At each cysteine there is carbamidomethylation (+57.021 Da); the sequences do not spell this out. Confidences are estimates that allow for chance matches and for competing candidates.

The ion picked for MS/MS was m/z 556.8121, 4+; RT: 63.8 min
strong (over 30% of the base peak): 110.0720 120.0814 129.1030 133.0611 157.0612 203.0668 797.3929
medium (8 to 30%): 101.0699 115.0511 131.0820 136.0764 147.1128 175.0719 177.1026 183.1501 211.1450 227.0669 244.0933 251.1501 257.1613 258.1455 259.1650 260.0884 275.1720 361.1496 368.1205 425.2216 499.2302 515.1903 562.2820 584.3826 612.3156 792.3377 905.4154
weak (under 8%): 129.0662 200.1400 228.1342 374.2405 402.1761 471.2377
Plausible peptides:
* DQGASDKIDQVLKEIPLVQK (0.90)
Mass error: +3.7 ppm
Protein match: Oxaloacetate decarboxylase alpha chain (oadA, A0A0B7GW12)
Location: 310-329
Precursor neutral mass: 2223.219 Da
Stretches of unproven order: D1-Q2, G3-I15, P16-L17
Peaks accounted for: 101.0699 -> imm(Q) | 129.1030 -> y1-H2O | 147.1128 -> y1 | 227.0669 -> b2-NH3 | 244.0933 -> b2 | 257.1613 -> y2-H2O | 258.1455 -> y2-NH3 | 275.1720 -> y2 | 374.2405 -> y3 | 584.3826 -> y5
Looks chimeric with: SDGFPTYHLANIIDDHFMK/4 at m/z 556.02, with 203.0668 -> b2 | 260.0884 -> b3 | 425.2216 -> y3 | 562.2820 -> y4 | 792.3377 -> y6 | 905.4154 -> y7

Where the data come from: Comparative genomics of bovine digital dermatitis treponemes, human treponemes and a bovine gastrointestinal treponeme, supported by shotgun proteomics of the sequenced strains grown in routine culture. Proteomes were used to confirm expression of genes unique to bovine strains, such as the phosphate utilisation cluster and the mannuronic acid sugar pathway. Recorded for this sample: material: cell pellet. The sample was digested using trypsin. MS/MS acquired on Q Exactive.